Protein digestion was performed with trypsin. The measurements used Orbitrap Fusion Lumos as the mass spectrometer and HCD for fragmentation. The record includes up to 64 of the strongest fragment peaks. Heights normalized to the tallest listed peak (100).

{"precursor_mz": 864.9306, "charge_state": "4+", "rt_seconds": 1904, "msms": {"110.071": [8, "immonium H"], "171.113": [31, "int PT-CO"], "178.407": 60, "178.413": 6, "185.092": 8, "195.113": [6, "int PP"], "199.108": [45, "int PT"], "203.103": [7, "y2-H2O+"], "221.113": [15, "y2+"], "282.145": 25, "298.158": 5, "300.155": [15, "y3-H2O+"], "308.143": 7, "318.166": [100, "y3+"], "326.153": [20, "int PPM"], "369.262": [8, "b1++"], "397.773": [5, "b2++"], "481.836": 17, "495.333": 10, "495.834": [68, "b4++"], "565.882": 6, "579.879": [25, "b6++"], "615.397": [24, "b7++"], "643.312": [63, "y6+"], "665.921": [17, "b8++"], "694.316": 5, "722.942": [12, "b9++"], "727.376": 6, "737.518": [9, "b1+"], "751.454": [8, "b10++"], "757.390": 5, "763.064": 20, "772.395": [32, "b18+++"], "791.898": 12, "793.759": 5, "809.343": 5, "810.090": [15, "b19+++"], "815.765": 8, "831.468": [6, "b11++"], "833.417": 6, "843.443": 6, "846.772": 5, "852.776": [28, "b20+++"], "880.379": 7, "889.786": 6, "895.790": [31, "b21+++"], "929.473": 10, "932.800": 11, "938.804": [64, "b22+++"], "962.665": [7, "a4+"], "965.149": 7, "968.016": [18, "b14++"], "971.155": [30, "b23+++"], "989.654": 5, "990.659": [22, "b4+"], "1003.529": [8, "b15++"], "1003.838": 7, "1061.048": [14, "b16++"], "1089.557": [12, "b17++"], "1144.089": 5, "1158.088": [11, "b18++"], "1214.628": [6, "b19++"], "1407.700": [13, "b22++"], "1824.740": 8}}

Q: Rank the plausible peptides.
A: {"(tmtpro)-K(tmtpro)GPVPAATNGC(cam)TGDAN(deam)GHLQEEPPMPTT": "98%"}

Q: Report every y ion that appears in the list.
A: y2, y3 and y6.